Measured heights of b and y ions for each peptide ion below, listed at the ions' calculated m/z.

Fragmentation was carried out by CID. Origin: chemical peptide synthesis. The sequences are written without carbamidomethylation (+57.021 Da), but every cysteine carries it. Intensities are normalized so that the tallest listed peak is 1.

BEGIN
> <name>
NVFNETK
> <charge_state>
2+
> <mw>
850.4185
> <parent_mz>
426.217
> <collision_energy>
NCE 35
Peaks
147.113 | 0.01 [y_1]
214.119 | 0.24 [b_2]
246.127 | 0.01 [y_4 2+]
248.160 | 0.02 [y_2]
319.661 | 0.01 [y_5 2+]
361.187 | 0.03 [b_3]
369.195 | 0.02 [y_6 2+]
377.203 | 0.01 [y_3]
475.230 | 0.01 [b_4]
491.246 | 0.05 [y_4]
604.273 | 0.02 [b_5]
638.314 | 1.00 [y_5]
705.320 | 0.01 [b_6]
737.383 | 0.01 [y_6]
END

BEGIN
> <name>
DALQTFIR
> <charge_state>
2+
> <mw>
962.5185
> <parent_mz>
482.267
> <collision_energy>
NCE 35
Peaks
175.119 | 0.17 [y_1]
187.071 | 0.25 [b_2]
288.203 | 0.20 [y_2]
300.155 | 0.53 [b_3]
332.692 | 0.06 [y_5 2+]
389.235 | 0.82 [y_6 2+]
424.753 | 0.03 [y_7 2+]
428.214 | 0.27 [b_4]
435.271 | 0.33 [y_3]
529.262 | 0.15 [b_5]
536.319 | 0.92 [y_4]
664.378 | 1.00 [y_5]
676.330 | 0.09 [b_6]
777.462 | 0.25 [y_6]
789.414 | 0.21 [b_7]
848.499 | 0.01 [y_7]
END

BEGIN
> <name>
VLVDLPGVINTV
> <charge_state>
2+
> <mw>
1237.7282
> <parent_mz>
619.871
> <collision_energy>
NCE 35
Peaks
213.160 | 0.06 [b_2]
219.134 | 0.03 [y_2]
312.228 | 0.04 [b_3]
333.177 | 0.10 [y_3]
427.255 | 0.10 [b_4]
446.261 | 0.36 [y_4]
540.339 | 0.76 [b_5]
545.329 | 0.01 [y_5]
602.351 | 0.15 [y_6]
637.392 | 0.02 [b_6]
694.413 | 0.01 [b_7]
699.404 | 1.00 [y_7]
793.482 | 0.58 [b_8]
812.488 | 0.09 [y_8]
906.566 | 0.27 [b_9]
927.515 | 0.05 [y_9]
1020.609 | 0.07 [b_10]
1026.583 | 0.01 [y_10]
1121.656 | 0.03 [b_11]
1139.667 | 0.01 [y_11]
END

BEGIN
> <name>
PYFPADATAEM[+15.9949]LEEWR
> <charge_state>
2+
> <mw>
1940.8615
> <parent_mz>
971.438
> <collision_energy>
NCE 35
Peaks
361.198 | 0.10 [y_2]
408.192 | 0.24 [b_3]
490.241 | 0.09 [y_3]
505.245 | 0.02 [b_4]
540.245 | 0.01 [y_8 2+]
576.282 | 0.05 [b_5]
619.283 | 0.09 [y_4]
626.287 | 0.01 [y_10 2+]
691.309 | 0.22 [b_6]
719.319 | 0.01 [y_12 2+]
732.367 | 0.08 [y_5]
762.346 | 0.06 [b_7]
767.846 | 0.44 [y_13 2+]
841.380 | 0.93 [y_14 2+]
863.393 | 0.04 [b_8]
879.403 | 0.12 [y_6]
922.912 | 0.02 [y_15 2+]
934.430 | 0.05 [b_9]
1008.445 | 0.17 [y_7]
1063.473 | 0.06 [b_10]
1079.483 | 0.19 [y_8]
1180.530 | 0.26 [y_9]
1210.509 | 0.03 [b_11]
1251.567 | 0.38 [y_10]
1323.593 | 0.05 [b_12]
1366.594 | 0.13 [y_11]
1437.631 | 0.07 [y_12]
1452.635 | 0.08 [b_13]
1534.684 | 1.00 [y_13]
1581.678 | 0.05 [b_14]
1681.753 | 0.09 [y_14]
1767.757 | 0.02 [b_15]
1844.816 | 0.01 [y_15]
END

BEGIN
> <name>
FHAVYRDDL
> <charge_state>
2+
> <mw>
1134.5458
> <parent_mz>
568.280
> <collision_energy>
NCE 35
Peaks
228.124 | 0.01 [b_4 2+]
247.129 | 0.01 [y_2]
285.135 | 0.70 [b_2]
309.655 | 0.01 [b_5 2+]
341.164 | 0.01 [y_5 2+]
356.172 | 0.21 [b_3]
362.156 | 0.01 [y_3]
426.217 | 0.01 [y_7 2+]
445.219 | 0.09 [b_7 2+]
455.240 | 0.10 [b_4]
494.746 | 0.38 [y_8 2+]
502.733 | 0.32 [b_8 2+]
518.257 | 0.04 [y_4]
618.303 | 0.02 [b_5]
681.320 | 0.19 [y_5]
774.405 | 0.02 [b_6]
780.389 | 0.25 [y_6]
851.426 | 1.00 [y_7]
889.432 | 0.01 [b_7]
988.485 | 0.01 [y_8]
1004.458 | 0.01 [b_8]
END

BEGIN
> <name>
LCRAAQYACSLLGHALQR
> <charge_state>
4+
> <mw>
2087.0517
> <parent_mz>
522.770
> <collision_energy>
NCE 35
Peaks
152.092 | 0.01 [y_2 2+]
175.119 | 0.01 [y_1]
244.153 | 0.01 [y_4 2+]
251.134 | 0.01 [b_4 2+]
274.122 | 0.02 [b_2]
286.652 | 0.03 [b_5 2+]
303.178 | 0.01 [y_2]
303.187 | 0.01 [y_8 3+]
312.682 | 0.02 [y_5 2+]
341.193 | 0.06 [y_6 2+]
350.682 | 0.12 [b_6 2+]
385.541 | 0.11 [y_10 3+]
397.735 | 0.09 [y_7 2+]
409.221 | 0.12 [y_11 3+]
416.262 | 0.03 [y_3]
430.223 | 0.01 [b_3]
432.213 | 0.12 [b_7 2+]
454.277 | 0.15 [y_8 2+]
463.575 | 0.14 [y_12 3+]
467.732 | 0.12 [b_8 2+]
487.299 | 0.06 [y_4]
497.793 | 0.21 [y_9 2+]
501.260 | 0.04 [b_4]
506.261 | 0.04 [y_13 3+]
534.594 | 0.03 [b_14 3+]
547.747 | 0.03 [b_9 2+]
558.273 | 0.01 [b_15 3+]
572.297 | 0.06 [b_5]
577.809 | 1.00 [y_10 2+]
591.263 | 0.03 [b_10 2+]
605.653 | 0.18 [y_16 3+]
613.327 | 0.64 [y_11 2+]
624.358 | 0.03 [y_5]
638.654 | 0.01 [b_17 3+]
647.805 | 0.02 [b_11 2+]
658.996 | 0.26 [y_17 3+]
681.379 | 0.08 [y_6]
694.859 | 0.67 [y_12 2+]
700.356 | 0.11 [b_6]
704.347 | 0.01 [b_12 2+]
732.858 | 0.01 [b_13 2+]
758.888 | 0.05 [y_13 2+]
794.407 | 0.03 [y_14 2+]
794.463 | 0.03 [y_7]
829.925 | 0.01 [y_15 2+]
836.906 | 0.01 [b_15 2+]
863.419 | 0.03 [b_7]
893.448 | 0.01 [b_16 2+]
907.547 | 0.01 [y_8]
934.456 | 0.03 [b_8]
957.477 | 0.01 [b_17 2+]
994.579 | 0.01 [y_9]
1094.487 | 0.01 [b_9]
1181.519 | 0.01 [b_10]
1294.603 | 0.01 [b_11]
END